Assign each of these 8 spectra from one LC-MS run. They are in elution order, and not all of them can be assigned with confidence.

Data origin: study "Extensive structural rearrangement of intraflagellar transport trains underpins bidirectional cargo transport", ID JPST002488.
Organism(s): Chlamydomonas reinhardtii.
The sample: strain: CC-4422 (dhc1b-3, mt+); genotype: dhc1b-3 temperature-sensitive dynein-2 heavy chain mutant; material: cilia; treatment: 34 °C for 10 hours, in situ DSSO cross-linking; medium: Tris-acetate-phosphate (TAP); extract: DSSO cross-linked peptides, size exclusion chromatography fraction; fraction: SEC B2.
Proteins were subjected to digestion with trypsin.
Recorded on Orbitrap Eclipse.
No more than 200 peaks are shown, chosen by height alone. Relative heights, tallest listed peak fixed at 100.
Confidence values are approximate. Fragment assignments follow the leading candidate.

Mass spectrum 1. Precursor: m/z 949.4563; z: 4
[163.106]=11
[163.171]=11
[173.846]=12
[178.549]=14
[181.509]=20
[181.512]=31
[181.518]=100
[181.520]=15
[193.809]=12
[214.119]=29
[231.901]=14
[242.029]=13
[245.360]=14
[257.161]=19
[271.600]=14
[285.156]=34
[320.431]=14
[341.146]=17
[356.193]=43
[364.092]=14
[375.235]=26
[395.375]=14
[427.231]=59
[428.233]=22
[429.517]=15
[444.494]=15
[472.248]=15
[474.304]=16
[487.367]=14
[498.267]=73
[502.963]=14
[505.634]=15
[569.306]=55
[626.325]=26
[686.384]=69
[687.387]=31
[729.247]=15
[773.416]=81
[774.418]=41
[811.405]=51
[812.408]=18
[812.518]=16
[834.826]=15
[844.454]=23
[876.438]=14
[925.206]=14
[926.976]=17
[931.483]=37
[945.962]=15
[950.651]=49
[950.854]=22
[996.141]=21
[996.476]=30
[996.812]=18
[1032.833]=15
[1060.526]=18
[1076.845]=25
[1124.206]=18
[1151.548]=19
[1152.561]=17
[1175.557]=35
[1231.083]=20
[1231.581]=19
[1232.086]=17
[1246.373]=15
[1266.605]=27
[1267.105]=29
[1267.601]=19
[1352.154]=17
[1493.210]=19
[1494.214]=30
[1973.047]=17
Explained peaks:
214.119 b3
257.161 a4
285.156 b4
341.146 int(PGEG)
356.193 b5
375.235 y3
427.231 b6
428.233 b6 M+1
474.304 y4
498.267 b7
569.306 b8
626.325 b9
686.384 y6
687.387 y6 M+1
773.416 y7
774.418 y7 M+1
811.405 b11
812.408 b11 M+1
844.454 y8
931.483 y9
1060.526 y10
1151.548 b15
1152.561 b15 M+1
1175.557 y11
ID: AAAAAAAAGGQPGEGIATSPRPNGVTM[Oxidation]DLDESASPDVSLR
Certainty: probable, 90%
Not ruled out: none found

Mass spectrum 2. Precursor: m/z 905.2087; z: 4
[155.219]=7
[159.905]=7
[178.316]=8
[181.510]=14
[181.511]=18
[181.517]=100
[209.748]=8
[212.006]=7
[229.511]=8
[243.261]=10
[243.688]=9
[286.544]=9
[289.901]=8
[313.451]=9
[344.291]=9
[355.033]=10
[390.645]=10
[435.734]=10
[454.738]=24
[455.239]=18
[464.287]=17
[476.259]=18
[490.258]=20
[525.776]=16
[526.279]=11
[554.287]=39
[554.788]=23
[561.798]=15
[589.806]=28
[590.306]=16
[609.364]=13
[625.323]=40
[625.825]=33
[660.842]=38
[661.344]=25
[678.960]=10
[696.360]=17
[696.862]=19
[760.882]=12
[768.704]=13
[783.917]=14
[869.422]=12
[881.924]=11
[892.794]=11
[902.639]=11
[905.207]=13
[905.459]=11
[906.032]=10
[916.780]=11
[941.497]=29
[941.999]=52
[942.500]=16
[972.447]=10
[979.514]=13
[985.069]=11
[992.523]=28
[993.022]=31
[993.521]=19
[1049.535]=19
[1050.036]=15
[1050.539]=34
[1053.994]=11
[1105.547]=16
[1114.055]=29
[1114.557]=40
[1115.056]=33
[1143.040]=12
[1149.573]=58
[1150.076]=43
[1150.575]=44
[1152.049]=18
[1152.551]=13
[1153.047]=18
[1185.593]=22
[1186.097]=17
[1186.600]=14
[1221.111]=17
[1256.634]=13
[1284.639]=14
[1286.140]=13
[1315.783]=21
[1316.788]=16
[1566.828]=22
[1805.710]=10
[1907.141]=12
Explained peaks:
454.738 b9++
455.239 b9++ M+1
464.287 y4
490.258 b10++
525.776 b11++
526.279 b11++ M+1
554.287 b12++
554.788 b12++ M+1
589.806 b13++
590.306 b13++ M+1
625.323 b14++
625.825 b14++ M+1
660.842 b15++
661.344 b15++ M+1
696.360 b16++
696.862 b16++ M+1
760.882 b17++
783.917 y14++
905.207 prec++++
905.459 prec++++ M+1
941.497 y17++
941.999 y17++ M+1
942.500 y17++ M+2
979.514 b10
1049.535 y19++
1050.036 y19++ M+1
1050.539 b11
1105.547 y20-NH3++
1114.055 y20++
1114.557 y20++ M+1
1115.056 y20++ M+2
1149.573 y21++
1150.076 y21++ M+1
1150.575 y21++ M+2
1284.639 y25++
1566.828 y14
ID: QRPQQAAAGAAGAAAAEDTPAFPELHEGNQVVFLGK
Certainty: probable, 90%
Not ruled out: none found

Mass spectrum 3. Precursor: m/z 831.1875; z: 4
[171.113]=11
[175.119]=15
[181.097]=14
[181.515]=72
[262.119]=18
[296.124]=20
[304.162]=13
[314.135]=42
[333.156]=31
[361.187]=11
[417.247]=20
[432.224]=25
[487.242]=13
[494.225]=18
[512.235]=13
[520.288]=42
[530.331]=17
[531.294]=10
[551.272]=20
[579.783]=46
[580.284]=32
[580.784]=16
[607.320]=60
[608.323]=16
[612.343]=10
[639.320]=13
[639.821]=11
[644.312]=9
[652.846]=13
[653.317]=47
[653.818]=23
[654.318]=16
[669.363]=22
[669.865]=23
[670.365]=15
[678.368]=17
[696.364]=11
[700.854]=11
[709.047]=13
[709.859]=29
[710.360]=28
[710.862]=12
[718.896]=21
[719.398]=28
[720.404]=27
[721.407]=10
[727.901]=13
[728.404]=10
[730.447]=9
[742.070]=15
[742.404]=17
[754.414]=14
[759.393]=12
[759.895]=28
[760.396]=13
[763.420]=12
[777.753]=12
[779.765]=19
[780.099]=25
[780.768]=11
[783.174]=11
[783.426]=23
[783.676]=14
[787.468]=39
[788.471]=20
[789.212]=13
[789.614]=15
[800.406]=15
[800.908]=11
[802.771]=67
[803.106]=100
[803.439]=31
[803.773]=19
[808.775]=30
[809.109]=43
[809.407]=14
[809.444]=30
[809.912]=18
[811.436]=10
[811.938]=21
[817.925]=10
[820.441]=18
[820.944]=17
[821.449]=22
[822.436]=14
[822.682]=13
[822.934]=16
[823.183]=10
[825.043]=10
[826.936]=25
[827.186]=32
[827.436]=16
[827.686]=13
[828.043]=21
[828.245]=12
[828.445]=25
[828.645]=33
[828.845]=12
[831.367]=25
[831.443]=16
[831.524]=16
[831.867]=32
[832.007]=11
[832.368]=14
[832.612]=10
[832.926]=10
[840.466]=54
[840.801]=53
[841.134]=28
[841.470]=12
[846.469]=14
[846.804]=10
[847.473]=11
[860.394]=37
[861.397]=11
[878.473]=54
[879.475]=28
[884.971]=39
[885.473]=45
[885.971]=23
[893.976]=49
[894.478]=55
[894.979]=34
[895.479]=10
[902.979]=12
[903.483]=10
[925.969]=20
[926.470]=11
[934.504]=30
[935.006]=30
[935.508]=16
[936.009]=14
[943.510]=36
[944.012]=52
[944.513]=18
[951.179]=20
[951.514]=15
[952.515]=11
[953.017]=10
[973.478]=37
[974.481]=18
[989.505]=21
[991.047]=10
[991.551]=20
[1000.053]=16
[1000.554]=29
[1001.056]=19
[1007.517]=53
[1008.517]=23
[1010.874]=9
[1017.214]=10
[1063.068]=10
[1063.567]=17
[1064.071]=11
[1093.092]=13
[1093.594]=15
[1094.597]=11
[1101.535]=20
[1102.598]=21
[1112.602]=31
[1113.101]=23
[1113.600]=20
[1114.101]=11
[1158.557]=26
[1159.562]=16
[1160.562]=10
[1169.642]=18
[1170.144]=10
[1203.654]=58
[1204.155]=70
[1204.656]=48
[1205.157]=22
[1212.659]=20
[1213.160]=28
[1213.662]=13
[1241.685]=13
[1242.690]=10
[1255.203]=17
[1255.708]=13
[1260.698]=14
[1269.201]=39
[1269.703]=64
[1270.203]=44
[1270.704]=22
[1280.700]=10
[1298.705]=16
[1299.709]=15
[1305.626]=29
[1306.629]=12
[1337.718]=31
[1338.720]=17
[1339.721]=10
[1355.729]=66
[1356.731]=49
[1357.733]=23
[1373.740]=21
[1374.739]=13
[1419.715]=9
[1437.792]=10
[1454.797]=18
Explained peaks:
175.119 y1
304.162 y2
333.156 int(QGF)
361.187 int(VFN)
417.247 y3
432.224 int(VFNA)
487.242 b9++
530.331 y4
551.272 b10++
579.783 b11++
580.284 b11++ M+1
580.784 b11++ M+2
644.312 b12-H2O++
653.317 b12++
653.818 b12++ M+1
654.318 b12++ M+2
678.368 y15-H2O++
700.854 b13-H2O++
709.859 b13++
710.360 b13++ M+1
710.862 b13++ M+2
727.901 y16-H2O++
728.404 y16-H2O++ M+1
730.447 y6
759.393 b14++
763.420 y17-H2O++
787.468 y7
788.471 y7 M+1
820.441 y18-H2O++
820.944 y18-H2O++ M+1
821.449 y18-H2O++ M+2
826.936 prec-NH3++++
827.186 prec-NH3++++ M+1
827.436 prec-NH3++++ M+2
827.686 prec-NH3++++ M+3
832.926 b15++
860.394 b8
861.397 b8 M+1
893.976 y19-H2O++
894.478 y19-H2O++ M+1
894.979 y19-H2O++ M+2
895.479 y19-H2O++ M+3
902.979 y19++
903.483 y19++ M+1
943.510 y20-H2O++
944.012 y20-H2O++ M+1
944.513 y20-H2O++ M+2
973.478 b9
974.481 b9 M+1
1000.053 y21-H2O++
1000.554 y21-H2O++ M+1
1001.056 y21-H2O++ M+2
1101.535 b10
1102.598 y23-NH3++
1158.557 b11
1159.562 b11 M+1
1160.562 b11 M+2
1241.685 y13-H2O
1242.690 y13-H2O M+1
1298.705 y14-H2O
1299.709 y14-H2O M+1
1305.626 b12
1306.629 b12 M+1
1355.729 y15-H2O
1356.731 y15-H2O M+1
1357.733 y15-H2O M+2
1373.740 y15
1374.739 y15 M+1
1454.797 y16-H2O
ID: KLADNC[Carbamidomethyl]TGLQGFLVFNAVGGGTGSGLGSLLLER
Certainty: probable, 90%
Not ruled out: none found

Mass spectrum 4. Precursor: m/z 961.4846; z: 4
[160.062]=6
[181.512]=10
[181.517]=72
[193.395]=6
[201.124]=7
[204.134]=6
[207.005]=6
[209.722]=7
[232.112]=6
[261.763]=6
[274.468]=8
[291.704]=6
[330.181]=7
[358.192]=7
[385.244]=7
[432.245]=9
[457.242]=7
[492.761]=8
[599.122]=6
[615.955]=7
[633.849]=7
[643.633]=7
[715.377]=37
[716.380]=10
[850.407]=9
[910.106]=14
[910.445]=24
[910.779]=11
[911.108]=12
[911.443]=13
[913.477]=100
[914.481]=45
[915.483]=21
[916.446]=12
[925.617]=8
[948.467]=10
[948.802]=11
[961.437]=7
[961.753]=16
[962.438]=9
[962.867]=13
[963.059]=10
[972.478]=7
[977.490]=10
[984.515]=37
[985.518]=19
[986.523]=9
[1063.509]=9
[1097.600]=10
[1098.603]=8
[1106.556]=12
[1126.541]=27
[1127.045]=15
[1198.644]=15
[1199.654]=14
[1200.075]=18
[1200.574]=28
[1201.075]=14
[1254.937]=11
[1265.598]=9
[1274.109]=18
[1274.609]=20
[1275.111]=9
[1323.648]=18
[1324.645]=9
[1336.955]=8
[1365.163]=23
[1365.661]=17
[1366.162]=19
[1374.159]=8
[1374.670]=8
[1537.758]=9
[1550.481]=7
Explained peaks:
201.124 a2
204.134 y2
358.192 y6++
385.244 int(VTLA)
432.245 y4
457.242 y8++
492.761 y9++
715.377 y6
716.380 y6 M+1
913.477 y8
914.481 y8 M+1
915.483 y8 M+2
977.490 b29+++
984.515 y9
985.518 y9 M+1
986.523 y9 M+2
1097.600 y10
1098.603 y10 M+1
1126.541 b23++
1127.045 b23++ M+1
1198.644 y11
1199.654 y11 M+1
1200.075 b24++
1200.574 b24++ M+1
1201.075 b24++ M+2
1365.163 b27-NH3++
1365.661 b27-NH3++ M+1
1366.162 b27-NH3++ M+2
ID: DLKHTGAGILSMANSGPNTNGSQFFVTLAPTPWLDGK
Certainty: probable, 90%
Not ruled out: none found

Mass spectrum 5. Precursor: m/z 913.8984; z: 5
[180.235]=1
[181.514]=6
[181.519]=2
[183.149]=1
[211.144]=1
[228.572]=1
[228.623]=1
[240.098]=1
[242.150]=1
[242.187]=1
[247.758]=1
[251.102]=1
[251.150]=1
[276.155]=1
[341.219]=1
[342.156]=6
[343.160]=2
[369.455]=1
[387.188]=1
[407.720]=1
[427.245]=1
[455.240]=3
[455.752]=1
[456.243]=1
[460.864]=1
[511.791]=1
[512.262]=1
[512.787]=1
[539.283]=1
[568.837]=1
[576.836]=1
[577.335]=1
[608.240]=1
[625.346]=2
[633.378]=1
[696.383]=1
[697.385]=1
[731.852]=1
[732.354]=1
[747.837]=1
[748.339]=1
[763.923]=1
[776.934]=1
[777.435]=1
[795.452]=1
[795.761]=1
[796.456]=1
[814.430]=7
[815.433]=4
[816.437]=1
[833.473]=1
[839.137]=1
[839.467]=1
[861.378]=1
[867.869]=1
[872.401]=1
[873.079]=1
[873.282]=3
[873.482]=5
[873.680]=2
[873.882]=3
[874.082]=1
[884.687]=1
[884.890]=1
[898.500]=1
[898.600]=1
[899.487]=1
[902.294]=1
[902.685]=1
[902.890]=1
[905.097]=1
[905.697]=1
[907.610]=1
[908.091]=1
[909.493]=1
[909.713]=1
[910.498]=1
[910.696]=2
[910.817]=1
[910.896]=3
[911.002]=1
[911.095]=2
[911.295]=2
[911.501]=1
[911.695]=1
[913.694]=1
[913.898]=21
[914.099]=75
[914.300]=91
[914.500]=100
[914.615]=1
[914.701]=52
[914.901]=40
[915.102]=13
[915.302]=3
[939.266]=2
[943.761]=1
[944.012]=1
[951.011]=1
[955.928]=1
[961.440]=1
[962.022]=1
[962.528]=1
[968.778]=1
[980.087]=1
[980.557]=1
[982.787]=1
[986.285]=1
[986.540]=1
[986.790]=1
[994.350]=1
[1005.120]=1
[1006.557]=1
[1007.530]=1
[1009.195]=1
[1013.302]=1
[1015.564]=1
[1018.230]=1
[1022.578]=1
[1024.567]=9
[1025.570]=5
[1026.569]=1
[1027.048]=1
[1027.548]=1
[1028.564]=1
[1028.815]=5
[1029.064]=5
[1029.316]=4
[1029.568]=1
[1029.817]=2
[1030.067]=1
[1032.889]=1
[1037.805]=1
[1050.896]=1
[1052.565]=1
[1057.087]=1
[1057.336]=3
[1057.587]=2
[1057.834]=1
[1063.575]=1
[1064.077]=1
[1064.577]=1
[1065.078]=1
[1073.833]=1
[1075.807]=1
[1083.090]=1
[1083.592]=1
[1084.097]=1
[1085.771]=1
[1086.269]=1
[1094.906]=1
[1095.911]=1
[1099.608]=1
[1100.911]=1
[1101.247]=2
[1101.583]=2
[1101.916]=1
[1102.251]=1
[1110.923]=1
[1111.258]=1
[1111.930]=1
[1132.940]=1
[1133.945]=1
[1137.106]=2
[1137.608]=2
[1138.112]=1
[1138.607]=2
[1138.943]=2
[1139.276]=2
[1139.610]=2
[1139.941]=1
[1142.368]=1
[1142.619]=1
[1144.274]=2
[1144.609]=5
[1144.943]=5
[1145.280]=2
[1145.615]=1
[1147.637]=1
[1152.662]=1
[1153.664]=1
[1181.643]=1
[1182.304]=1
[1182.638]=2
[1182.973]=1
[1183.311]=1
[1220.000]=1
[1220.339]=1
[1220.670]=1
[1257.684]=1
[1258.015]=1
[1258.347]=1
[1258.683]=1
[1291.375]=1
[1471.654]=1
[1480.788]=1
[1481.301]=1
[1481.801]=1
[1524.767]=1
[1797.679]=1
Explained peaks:
242.150 int(GLA)
276.155 y2
341.219 int(NLI)
342.156 b3
343.160 b3 M+1
387.188 y3-H2O
407.720 y7++
427.245 a4
455.240 b4
455.752 y8-NH3++
456.243 b4 M+1
511.791 b10++
512.262 b5
512.787 y9++
539.283 int(PAQIE)
576.836 y10++
577.335 y10++ M+1
625.346 b6
633.378 y11++
696.383 b7
697.385 b7 M+1
776.934 y14++
777.435 y14++ M+1
795.452 b8
796.456 b8 M+1
814.430 y7
815.433 y7 M+1
816.437 y7 M+2
833.473 y15++
873.079 y38^5
873.282 y38^5 M+1
873.482 y38^5 M+2
873.680 y38^5 M+3
909.493 b9
910.498 b9 M+1
913.898 prec^5
914.099 prec^5 M+1
914.300 prec^5 M+2
914.500 prec^5 M+3
962.022 y17++
962.528 y17++ M+1
1006.557 y9-H2O
1022.578 b10
1024.567 y9
1025.570 y9 M+1
1026.569 y9 M+2
1063.575 b19++
1064.077 b19++ M+1
1064.577 b19++ M+2
1065.078 b19++ M+3
1083.090 y19++
1083.592 y19++ M+1
1084.097 y19++ M+2
1100.911 b29+++
1101.247 b29+++ M+1
1101.583 b29+++ M+2
1101.916 b29+++ M+3
1137.106 b20++
1137.608 b20++ M+1
1138.112 b20++ M+2
1138.607 b20++ M+3
1144.274 y29+++
1144.609 y29+++ M+1
1144.943 y29+++ M+2
1145.280 y29+++ M+3
1152.662 y10
1153.664 y10 M+1
ID: FGHLGLAVNLITYDDRINLFKIEQELGTEIKPIPAQIEEK
Certainty: probable, 90%
Not ruled out: none found

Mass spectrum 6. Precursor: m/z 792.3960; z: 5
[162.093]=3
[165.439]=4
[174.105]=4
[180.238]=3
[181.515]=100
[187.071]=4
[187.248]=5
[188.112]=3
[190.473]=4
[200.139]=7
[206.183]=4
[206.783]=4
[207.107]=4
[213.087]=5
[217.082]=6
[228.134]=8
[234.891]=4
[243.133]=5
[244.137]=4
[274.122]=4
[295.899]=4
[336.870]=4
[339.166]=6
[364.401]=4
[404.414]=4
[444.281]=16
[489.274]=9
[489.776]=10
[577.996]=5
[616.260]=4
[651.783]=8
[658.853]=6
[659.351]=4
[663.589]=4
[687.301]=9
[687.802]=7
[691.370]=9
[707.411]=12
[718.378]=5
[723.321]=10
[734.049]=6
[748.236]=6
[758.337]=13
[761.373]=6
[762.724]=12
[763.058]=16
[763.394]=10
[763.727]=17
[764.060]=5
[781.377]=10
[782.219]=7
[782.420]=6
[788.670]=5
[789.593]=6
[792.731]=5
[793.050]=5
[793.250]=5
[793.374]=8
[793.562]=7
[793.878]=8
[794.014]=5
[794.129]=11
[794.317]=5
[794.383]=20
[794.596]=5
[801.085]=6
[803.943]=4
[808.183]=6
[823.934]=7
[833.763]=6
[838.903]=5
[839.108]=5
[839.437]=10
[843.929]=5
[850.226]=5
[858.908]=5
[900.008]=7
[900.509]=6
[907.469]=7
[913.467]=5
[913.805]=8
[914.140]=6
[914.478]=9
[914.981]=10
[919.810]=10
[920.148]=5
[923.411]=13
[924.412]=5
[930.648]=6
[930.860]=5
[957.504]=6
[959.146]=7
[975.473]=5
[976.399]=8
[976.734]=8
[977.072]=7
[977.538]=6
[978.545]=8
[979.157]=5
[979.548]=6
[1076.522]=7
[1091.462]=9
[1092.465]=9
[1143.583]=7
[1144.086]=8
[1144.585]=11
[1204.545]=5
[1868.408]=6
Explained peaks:
187.071 b2
444.281 y4
489.274 y9++
489.776 y9++ M+1
977.538 y9
1091.462 b10
1092.465 b10 M+1
1204.545 b11
ID: ADEGAQYDQLIEINLSELEPHVNGPFTPDLAHPLSK
Certainty: possible, 60%
Not ruled out: none found

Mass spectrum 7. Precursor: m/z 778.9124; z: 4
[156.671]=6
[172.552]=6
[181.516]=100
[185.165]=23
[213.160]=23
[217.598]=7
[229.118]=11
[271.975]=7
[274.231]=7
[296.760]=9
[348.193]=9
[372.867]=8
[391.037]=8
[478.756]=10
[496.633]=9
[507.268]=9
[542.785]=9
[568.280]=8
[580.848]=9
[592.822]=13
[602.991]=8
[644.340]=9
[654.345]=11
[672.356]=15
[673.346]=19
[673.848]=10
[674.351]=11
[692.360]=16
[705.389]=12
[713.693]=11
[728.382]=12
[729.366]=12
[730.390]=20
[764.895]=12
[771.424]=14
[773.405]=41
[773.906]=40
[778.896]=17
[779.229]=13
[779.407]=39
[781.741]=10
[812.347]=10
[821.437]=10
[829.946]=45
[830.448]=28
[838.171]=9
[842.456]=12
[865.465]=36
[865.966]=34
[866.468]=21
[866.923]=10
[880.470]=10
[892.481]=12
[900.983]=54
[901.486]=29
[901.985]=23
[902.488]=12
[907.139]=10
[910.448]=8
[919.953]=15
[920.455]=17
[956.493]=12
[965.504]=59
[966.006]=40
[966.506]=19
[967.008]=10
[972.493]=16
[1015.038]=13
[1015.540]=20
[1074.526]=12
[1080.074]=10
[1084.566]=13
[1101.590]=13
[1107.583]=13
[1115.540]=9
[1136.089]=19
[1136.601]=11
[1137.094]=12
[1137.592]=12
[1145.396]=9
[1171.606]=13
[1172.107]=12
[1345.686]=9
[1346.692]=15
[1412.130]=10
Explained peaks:
185.165 a2
213.160 b2
229.118 int(VE)
348.193 int(SIF)
654.345 b7-H2O
672.356 b7
673.346 y12++
673.848 y12++ M+1
674.351 y12++ M+2
705.389 y7
764.895 y14-NH3++
771.424 b8
773.405 y14++
773.906 y14++ M+1
821.437 y15-NH3++
829.946 y15++
830.448 y15++ M+1
842.456 b9
865.465 y16++
865.966 y16++ M+1
866.468 y16++ M+2
900.983 y17++
901.486 y17++ M+1
901.985 y17++ M+2
902.488 y17++ M+3
965.504 y18++
966.006 y18++ M+1
966.506 y18++ M+2
967.008 y18++ M+3
1015.038 y19++
1015.540 y19++ M+1
1084.566 b13
1107.583 y22++
1136.089 y23++
1171.606 y24++
1172.107 y24++ M+1
1345.686 y12
1346.692 y12 M+1
ID: VLESGSVVAGGGAVEAALSIFLENHATTLGSR
Certainty: probable, 90%
Not ruled out: none found

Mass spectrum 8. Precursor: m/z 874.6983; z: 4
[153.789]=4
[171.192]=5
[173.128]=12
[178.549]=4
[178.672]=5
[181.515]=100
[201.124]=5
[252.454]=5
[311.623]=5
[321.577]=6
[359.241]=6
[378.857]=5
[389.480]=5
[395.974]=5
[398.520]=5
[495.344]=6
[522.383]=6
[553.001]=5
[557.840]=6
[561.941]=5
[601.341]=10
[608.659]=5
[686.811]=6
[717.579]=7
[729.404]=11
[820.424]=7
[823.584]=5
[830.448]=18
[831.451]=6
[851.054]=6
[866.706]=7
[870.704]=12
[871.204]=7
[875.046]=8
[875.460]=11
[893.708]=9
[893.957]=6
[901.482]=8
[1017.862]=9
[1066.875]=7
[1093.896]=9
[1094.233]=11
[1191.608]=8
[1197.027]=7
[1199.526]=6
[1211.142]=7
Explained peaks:
359.241 y3
601.341 y5
729.404 y6
830.448 y7
831.451 y7 M+1
901.482 y8
ID: LKLELAQFAELEAFSQFASDLDQATQNQLAR
Certainty: possible, 60%
Not ruled out: none found